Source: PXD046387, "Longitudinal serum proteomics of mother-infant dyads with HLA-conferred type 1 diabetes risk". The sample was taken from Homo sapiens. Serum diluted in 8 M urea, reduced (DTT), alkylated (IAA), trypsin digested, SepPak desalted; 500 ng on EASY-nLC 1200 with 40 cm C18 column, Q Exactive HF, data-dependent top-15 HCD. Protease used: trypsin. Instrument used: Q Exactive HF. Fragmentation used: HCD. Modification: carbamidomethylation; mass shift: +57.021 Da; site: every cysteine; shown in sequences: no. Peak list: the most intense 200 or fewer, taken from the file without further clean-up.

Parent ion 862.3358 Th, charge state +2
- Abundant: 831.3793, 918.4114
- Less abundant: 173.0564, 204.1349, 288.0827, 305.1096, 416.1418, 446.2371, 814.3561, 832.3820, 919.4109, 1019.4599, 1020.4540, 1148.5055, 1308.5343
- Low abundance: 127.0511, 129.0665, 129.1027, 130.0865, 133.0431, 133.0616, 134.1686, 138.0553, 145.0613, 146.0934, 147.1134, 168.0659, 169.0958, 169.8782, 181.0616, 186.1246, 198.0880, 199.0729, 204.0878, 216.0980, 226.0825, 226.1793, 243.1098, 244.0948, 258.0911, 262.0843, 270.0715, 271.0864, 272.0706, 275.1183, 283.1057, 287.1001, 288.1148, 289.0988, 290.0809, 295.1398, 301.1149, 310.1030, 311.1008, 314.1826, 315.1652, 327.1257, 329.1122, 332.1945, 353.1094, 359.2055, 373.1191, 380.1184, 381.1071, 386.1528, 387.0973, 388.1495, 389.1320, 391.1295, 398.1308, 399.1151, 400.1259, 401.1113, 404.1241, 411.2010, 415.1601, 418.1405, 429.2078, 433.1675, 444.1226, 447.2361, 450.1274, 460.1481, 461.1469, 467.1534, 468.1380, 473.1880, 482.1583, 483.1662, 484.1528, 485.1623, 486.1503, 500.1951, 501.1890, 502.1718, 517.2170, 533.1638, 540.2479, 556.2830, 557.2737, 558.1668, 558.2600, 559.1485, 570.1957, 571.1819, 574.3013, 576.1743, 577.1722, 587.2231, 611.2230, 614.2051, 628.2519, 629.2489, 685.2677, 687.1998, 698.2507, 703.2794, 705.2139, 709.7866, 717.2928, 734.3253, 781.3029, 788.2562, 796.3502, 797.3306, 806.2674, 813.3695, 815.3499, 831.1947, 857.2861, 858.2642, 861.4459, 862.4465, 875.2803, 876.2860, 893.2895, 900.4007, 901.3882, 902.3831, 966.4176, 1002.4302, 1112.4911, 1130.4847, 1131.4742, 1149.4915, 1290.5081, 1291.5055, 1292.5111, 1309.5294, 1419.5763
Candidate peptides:
#1 DGDQCETSPCQNQGK 0.99
Modifications: only the fixed ones | Theoretical neutral mass: 1722.6574 Da | Protein: Coagulation factor X (F10, P00742) | Position in protein: 86-100 | Taxon: Homo sapiens | Neutral mass: 1722.657 Da | Order taken from the database: D1-G2
Peaks accounted for:
y7	831.3793
y8	918.4114
y9	1019.4599
y7 isotope	832.3820
b3	288.0827
y4	446.2371
y11	1308.5343
y10	1148.5055
y7-NH3	814.3561
y2	204.1349
b4	416.1418
y8 isotope	919.4109
b2	173.0564
int(CE-H2O)	272.0706
int(DQ)	244.0948
y5	574.3013
y6	734.3253
y3	332.1945
int(CE)	290.0809
int(PCQNQ)	628.2519
int(PCQ)	386.1528
y5-NH3	557.2737
int(PCQN)	500.1951
b3-H2O	270.0715
y8-NH3	901.3882
y11 isotope	1309.5294
y3-NH3	315.1652
b4-H2O	398.1308
y10-H2O	1130.4847
b5	576.1743
int(QC)	289.0988
y10-NH3	1131.4742
y1-H2O	129.1027
int(CET)	391.1295
int(CET-H2O)	373.1191
y1	147.1134
y4-NH3	429.2078
y11-NH3	1291.5055
y3-H2O	314.1826
int(DQ-CO)	216.0980
b8-H2O	875.2803
int(GDQ)	301.1149
b4-NH3	399.1151
y1-NH3	130.0865
b6	705.2139
b5-H2O	558.1668
y9-NH3	1002.4302
b5-NH3	559.1485
int(PC)	258.0911
b6-H2O	687.1998
a2	145.0613
b5 isotope	577.1722
int(QN)	243.1098
b7-H2O	788.2562
a4	388.1495
y8-H2O	900.4007
y2-H2O	186.1246
y12-NH3	1419.5763
b8	893.2895
int(DQC)	404.1241
y11-NH3 isotope	1292.5111
int(CE-CO)	262.0843
b7	806.2674
int(DQCE)	533.1638
Imm-C(cam)	133.0431
y4 isotope	447.2361
y6-NH3	717.2928
int(QCE)	418.1405
int(GDQC)	461.1469
b8-H2O isotope	876.2860